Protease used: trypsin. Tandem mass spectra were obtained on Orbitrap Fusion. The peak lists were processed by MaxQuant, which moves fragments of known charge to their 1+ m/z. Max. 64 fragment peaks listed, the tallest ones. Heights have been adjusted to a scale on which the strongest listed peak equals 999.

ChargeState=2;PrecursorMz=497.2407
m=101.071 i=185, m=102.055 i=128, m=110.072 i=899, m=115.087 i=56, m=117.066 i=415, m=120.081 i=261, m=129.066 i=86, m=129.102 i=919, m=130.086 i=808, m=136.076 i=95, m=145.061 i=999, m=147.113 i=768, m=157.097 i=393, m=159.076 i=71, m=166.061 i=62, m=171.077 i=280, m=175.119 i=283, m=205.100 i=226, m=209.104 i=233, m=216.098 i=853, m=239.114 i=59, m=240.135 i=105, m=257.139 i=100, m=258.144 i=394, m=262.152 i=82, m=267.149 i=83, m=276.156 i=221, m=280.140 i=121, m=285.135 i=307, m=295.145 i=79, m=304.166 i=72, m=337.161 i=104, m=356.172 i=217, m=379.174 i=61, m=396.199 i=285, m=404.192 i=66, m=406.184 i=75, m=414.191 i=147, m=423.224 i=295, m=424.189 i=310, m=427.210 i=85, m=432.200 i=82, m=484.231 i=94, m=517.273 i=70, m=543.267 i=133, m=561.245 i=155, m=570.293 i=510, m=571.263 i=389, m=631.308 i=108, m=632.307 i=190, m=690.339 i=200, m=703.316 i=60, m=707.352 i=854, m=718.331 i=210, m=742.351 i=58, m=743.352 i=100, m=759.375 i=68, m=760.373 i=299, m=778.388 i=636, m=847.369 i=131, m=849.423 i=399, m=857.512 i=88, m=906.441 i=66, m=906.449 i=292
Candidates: {"SGAAHFFEK": "99%"}
PTMs: none
Calculated mass: 992.4716 Da
Cleavages seen: 8 of 8
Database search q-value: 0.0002
Precursor neutral mass: 992.467 Da
Labelled peaks:
y1: 147.113
y2: 276.156
y3: 423.224
y4: 570.293
y5: 707.352
y6: 778.388
y7: 849.423
y8: 906.449
b2: 145.061
b3: 216.098
b5: 424.189
b6: 571.263
b7: 718.331
b8: 847.369
y1-H2O: 129.102
y1-NH3: 130.086
y2-H2O: 258.144
y6-H2O: 760.373
b5-H2O: 406.184
a2: 117.066
a5: 396.199
a6: 543.267
a7: 690.339
GA-CO internal: 101.071
GA internal: 129.066
AH internal: 209.104
HF-CO internal: 257.139
FF-CO internal: 267.149
AAH internal: 280.140
HF internal: 285.135
FF internal: 295.145
GAAH internal: 337.161
AHF internal: 356.172
AAHF internal: 427.210
HFF internal: 432.200
HFFE internal: 561.245
imm(E): 102.055
imm(H): 110.072
imm(F): 120.081